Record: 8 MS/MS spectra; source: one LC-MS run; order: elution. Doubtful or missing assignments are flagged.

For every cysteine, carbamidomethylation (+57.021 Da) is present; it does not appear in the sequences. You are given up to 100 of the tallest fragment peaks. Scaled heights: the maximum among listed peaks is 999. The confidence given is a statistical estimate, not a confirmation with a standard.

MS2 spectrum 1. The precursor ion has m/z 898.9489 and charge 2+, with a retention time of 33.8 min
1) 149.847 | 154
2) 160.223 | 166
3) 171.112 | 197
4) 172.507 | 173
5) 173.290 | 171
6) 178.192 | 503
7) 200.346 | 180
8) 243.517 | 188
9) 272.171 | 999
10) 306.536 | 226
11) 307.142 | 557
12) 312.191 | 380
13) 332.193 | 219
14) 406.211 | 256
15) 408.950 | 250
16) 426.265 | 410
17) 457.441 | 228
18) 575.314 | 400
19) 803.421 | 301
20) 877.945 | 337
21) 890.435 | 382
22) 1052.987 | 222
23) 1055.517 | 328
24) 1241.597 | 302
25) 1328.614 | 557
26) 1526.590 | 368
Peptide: TPIRSWHDIDKDNAK isolated at M+1 (fairly confident, 90%)
Fragment assignments:
y(3): 332.19
y(5): 575.31
y(7): 803.42
y(9): 1055.52
y(10): 1241.60
y(11): 1328.61
b(3): 312.19
a(2): 171.11

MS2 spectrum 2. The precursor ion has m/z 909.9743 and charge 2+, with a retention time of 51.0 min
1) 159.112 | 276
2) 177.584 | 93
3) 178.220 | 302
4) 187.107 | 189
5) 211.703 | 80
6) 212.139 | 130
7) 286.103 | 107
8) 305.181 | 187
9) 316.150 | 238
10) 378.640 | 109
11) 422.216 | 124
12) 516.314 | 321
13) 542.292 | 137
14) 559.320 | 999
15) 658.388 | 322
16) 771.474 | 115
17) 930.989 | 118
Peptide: SVESSQSETLIVPR[+0.9840]SAK (tentative, 40%)
Fragment assignments:
y(3): 305.18
y(5): 559.32
y(6): 658.39
y(7): 771.47
b(2): 187.11
b(3): 316.15
y(5)-NH3: 542.29
a(2): 159.11

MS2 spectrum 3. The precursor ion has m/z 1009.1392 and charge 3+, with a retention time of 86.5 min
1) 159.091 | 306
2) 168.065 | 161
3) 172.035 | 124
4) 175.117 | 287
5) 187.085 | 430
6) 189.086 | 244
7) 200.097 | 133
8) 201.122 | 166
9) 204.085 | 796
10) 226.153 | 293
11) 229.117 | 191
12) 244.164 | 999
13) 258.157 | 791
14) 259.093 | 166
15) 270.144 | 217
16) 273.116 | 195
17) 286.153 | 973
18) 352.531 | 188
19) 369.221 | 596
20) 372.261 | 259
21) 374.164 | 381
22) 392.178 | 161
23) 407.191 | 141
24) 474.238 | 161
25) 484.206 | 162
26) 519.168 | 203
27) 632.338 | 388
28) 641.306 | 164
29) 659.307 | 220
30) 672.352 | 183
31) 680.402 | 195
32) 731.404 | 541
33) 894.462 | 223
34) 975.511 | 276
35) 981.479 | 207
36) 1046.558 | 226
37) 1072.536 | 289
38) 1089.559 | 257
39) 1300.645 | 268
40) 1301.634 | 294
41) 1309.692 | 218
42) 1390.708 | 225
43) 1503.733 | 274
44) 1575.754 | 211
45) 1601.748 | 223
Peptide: VWTSGQVEEYDLDADDINSR[+0.9840]VEMKPK (tentative, 40%)
Fragment assignments:
y(2): 244.16
y(3): 372.26
y(5): 632.34
y(6): 731.40
y(8): 975.51
y(9): 1089.56
y(13): 1503.73
b(2): 286.15
b(4): 474.24
b(6): 659.31
y(2)-H2O: 226.15
y(9)-NH3: 1072.54
y(11)-NH3: 1300.65
y(14)-NH3: 1601.75
b(6)-H2O: 641.31
a(2): 258.16
TS internal: 189.09
VE-CO internal: 201.12
VE internal: 229.12
EE internal: 259.09
SGQ internal: 273.12
TSGQ internal: 374.16
YDL internal: 392.18
W immonium: 159.09

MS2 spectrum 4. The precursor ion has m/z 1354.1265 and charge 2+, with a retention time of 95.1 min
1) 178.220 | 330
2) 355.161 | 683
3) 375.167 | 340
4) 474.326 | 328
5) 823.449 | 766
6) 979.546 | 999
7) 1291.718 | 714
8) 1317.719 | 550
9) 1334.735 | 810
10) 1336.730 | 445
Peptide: SSPEQ[+0.9840]SYQGDMYPTRGVGYETILK (doubtful, 30%); else SSPEQSYQ[+0.9840]GDMYPTRGVGYETILK (doubtful, 30%)
Fragment assignments (best match):
y(4): 474.33
y(7): 823.45
y(9): 979.55

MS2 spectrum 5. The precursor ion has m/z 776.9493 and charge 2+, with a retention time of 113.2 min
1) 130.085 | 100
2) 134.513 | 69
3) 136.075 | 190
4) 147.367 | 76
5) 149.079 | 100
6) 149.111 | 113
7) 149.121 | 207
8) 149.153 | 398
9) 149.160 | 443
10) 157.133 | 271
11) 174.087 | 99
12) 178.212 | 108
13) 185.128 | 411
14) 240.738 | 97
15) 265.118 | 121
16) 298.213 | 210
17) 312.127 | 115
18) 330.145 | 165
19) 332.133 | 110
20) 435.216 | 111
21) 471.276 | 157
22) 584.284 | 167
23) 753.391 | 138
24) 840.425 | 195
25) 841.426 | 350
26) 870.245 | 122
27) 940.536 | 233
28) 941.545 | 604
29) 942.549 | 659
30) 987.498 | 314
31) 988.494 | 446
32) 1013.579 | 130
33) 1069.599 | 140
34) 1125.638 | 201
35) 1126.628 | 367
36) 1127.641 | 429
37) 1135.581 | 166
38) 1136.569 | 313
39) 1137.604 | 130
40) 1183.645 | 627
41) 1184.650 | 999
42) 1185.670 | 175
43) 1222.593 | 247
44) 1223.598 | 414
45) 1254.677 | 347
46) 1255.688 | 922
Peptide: no confident match

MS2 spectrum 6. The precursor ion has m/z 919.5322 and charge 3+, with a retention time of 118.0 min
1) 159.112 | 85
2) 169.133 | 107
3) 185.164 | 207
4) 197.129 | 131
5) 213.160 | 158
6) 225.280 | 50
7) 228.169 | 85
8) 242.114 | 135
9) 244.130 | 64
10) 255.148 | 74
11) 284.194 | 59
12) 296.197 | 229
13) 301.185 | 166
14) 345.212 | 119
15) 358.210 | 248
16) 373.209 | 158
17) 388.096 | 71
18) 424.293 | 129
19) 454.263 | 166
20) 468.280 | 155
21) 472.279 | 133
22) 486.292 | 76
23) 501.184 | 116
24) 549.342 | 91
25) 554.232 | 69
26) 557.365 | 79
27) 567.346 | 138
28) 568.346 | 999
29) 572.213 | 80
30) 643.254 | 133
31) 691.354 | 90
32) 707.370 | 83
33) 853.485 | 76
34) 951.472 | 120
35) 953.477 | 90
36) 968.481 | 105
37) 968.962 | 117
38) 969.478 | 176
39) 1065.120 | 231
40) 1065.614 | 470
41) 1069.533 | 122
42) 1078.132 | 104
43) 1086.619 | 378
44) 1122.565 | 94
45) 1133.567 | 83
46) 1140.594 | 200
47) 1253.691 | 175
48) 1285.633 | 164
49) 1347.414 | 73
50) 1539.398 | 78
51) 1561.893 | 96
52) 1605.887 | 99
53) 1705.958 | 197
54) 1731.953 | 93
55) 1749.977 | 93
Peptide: LVTTGIPVVKPRQ[+0.9840]LIATDDAVPLGPGK (fairly confident, 90%)
Fragment assignments:
y(3): 301.19
y(4): 358.21
y(6): 568.35
y(9): 853.49
y(11): 1069.53
y(12): 1140.59
y(13): 1253.69
y(21)^2: 1086.62
b(2): 213.16
b(5): 472.28
y(10)-NH3: 951.47
y(12)-H2O: 1122.57
y(17)-NH3: 1731.95
b(3)-H2O: 296.20
b(5)-H2O: 454.26
b(6)-H2O: 567.35
a(2): 185.16
PV-CO internal: 169.13
PV internal: 197.13
VK internal: 228.17
TTGI internal: 373.21
PVVK internal: 424.29

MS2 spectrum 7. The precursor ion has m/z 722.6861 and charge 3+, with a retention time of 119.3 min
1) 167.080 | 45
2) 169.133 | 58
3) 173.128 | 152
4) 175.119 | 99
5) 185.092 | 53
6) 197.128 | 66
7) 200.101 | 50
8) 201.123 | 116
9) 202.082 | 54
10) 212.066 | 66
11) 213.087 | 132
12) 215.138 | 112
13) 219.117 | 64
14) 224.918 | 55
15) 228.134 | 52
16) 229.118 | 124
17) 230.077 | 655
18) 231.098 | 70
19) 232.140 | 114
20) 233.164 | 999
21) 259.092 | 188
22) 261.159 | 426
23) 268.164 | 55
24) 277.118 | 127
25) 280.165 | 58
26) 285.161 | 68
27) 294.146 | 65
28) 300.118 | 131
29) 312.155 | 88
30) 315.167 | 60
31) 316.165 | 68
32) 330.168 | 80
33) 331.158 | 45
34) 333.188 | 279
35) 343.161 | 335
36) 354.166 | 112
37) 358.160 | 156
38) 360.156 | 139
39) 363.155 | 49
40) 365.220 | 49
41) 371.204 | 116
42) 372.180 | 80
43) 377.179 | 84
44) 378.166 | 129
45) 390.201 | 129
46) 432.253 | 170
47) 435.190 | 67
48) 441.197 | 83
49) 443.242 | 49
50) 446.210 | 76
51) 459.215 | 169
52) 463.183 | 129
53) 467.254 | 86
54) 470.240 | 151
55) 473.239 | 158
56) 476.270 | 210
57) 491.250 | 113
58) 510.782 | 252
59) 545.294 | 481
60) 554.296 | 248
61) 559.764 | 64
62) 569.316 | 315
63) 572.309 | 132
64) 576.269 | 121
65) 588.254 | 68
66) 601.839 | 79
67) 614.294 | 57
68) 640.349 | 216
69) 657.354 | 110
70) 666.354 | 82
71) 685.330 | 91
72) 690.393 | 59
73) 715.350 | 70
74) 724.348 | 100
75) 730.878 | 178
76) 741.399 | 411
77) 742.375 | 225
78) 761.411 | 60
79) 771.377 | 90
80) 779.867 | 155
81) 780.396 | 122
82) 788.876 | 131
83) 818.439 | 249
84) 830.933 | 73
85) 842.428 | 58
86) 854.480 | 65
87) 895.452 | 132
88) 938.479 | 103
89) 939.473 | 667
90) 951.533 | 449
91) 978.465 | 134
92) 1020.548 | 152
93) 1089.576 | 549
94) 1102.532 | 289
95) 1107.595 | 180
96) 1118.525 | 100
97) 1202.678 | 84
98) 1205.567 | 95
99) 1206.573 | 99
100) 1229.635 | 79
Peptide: LFETVEELSS[+79.9663]PLTAHVTGR (confident, 99%)
Fragment assignments:
y(1): 175.12
y(2): 232.14
y(3): 333.19
y(4): 432.25
y(5): 569.32
y(5)^2: 285.16
y(6): 640.35
y(7): 741.40
y(7)^2: 371.20
y(8): 854.48
y(9): 951.53
y(9)^2: 476.27
y(10): 1118.53
y(10)^2: 559.76
y(11): 1205.57
y(13)^2: 724.35
y(14)^2: 788.88
b(2): 261.16
b(3): 390.20
b(4): 491.25
y(3)-NH3: 316.17
y(10)-H3PO4: 1020.55
y(10)-H3PO4^2: 510.78
y(11)-H3PO4: 1107.60
y(11)-H3PO4^2: 554.30
y(13)-H2O^2: 715.35
y(14)-H2O^2: 779.87
b(4)-H2O: 473.24
b(5)-H2O: 572.31
a(2): 233.16
TV-CO internal: 173.13
LT-H2O internal: 197.13
TV internal: 201.12
ET-H2O internal: 213.09
LT internal: 215.14
VE internal: 229.12
ET internal: 231.10
EE internal: 259.09
FE internal: 277.12
ETV-H2O internal: 312.16
ETV internal: 330.17
VEE internal: 358.16
FET-H2O internal: 360.16
FET internal: 378.17
y(11) M+1: 1206.57

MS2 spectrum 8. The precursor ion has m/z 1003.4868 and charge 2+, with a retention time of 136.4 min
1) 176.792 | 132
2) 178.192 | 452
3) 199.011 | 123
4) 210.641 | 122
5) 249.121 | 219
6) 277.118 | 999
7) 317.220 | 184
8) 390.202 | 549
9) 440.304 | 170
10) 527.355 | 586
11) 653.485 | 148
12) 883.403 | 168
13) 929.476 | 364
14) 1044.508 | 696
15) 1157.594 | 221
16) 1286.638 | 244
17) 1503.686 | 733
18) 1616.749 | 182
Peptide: FELLGCELN[+0.9840]GCANPLGLK (confident, 98%)
Fragment assignments:
y(3): 317.22
y(5): 527.36
y(9): 929.48
y(10): 1044.51
y(11): 1157.59
y(12): 1286.64
y(14): 1503.69
y(15): 1616.75
b(2): 277.12
b(3): 390.20
a(2): 249.12

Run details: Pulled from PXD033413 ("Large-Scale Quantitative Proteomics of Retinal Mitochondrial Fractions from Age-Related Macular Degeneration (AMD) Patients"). Species of origin: Homo sapiens. Sample conditions: material: retinal pigment epithelium, organelle-enriched fraction; clinical group: no AMD (Minnesota Grading System stage 1). The sample was digested using trypsin. Recorded on Orbitrap Fusion Lumos.